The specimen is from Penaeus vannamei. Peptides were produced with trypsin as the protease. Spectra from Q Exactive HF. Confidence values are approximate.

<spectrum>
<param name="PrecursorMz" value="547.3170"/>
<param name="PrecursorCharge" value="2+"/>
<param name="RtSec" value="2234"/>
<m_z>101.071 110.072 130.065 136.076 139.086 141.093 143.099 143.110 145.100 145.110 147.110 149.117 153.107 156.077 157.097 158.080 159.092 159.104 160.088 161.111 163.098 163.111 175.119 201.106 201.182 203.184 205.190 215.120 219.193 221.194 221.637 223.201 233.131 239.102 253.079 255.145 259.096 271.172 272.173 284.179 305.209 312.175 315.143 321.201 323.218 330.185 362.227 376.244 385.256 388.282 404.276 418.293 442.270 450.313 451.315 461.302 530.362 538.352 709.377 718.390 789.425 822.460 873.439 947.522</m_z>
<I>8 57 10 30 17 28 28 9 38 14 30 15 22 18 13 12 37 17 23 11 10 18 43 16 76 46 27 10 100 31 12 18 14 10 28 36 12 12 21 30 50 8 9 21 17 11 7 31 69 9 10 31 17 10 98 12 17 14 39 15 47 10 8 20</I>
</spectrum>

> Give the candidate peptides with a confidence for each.
[iTRAQ8plex]-AFADLPR
Estimated probability: 0.90
Also possible: none close

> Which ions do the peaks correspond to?
385.26 = y_3 | 175.12 = y_1 | 709.38 = b_4 | 255.15 = y_2-17 | 376.24 = b_1 | 272.17 = y_2 | 718.39 = y_6 | 822.46 = b_5

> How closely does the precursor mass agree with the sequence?
Expected m/z 547.3190; deviation -3.7 ppm.